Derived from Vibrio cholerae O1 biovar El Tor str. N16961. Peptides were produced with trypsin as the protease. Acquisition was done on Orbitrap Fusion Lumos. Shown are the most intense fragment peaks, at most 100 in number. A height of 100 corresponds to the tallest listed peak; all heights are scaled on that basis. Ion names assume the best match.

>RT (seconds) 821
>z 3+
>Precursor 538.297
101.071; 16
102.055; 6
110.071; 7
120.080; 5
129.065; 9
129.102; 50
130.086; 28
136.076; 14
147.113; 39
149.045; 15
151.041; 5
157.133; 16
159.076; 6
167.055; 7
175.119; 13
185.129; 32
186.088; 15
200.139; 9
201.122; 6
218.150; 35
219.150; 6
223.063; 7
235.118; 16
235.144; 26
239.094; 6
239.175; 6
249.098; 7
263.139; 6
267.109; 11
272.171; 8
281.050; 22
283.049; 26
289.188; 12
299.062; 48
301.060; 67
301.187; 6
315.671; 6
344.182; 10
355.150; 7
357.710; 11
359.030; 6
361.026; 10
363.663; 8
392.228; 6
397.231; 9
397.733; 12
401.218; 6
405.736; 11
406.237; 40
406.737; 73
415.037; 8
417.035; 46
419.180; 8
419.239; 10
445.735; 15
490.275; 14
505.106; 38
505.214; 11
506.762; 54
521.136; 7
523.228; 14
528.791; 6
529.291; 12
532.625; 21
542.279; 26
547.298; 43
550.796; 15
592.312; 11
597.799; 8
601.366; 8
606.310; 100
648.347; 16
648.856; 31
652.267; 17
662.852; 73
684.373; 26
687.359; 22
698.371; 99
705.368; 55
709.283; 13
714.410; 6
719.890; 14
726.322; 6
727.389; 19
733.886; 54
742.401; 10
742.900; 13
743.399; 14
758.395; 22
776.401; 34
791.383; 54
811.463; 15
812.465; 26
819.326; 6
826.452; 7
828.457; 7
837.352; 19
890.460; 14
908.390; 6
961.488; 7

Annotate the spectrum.
- y1, 147.113
- y2, 218.150
- y3, 289.188
- y6, 601.366
- y6 2+, 301.187
- b6 2+, 392.228
- b8 2+, 506.762
- b9 2+, 542.279
- b10 2+, 606.310
- b11 2+, 662.852
- b12 2+, 698.371
- b13 2+, 733.886
- y1-H2O, 129.102
- y1-NH3, 130.086
- y2-H2O, 200.139
- y2-NH3, 201.122
- y13-H2O 2+, 719.890
- b2-NH3 2+, 120.080
- b10-NH3 2+, 597.799
- precursor-NH3 3+, 532.625
- immonium Q, 101.071
- immonium E, 102.055

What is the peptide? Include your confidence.
RVLREENDAQLAAK
Estimated probability: 99%

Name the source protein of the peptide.
Long-chain-fatty-acid--CoA ligase (VC_1985, Q9KQL3), residues 548 to 561.

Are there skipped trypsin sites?
2 found, after R1 and R4.

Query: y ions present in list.
y1, y2, y3 and y6.